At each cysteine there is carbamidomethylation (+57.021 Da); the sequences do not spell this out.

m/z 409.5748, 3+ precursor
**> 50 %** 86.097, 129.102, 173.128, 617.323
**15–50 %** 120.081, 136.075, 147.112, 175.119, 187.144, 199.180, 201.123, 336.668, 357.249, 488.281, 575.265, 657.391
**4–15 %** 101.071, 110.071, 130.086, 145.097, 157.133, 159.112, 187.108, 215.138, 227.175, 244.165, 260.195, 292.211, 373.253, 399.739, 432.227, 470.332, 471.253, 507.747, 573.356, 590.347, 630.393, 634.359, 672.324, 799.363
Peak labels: 147.112 is y1 +K, 657.391 is y7, 129.102 is y1-H2O, 130.086 is y1-NH3, 187.108 is a2, 86.097 is imm L/I
Candidates:
1. VDNKIPSLGGVK | low, 60%
Neutral mass: 1225.703 Da

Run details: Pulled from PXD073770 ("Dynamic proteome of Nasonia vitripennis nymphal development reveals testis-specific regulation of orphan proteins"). In terms of species, the sample is from Nasonia vitripennis. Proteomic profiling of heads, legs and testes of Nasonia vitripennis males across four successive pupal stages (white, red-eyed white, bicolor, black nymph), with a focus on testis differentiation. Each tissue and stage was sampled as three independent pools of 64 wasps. The protein sample was treated with trypsin for digestion. Instrument of acquisition: Q Exactive HF.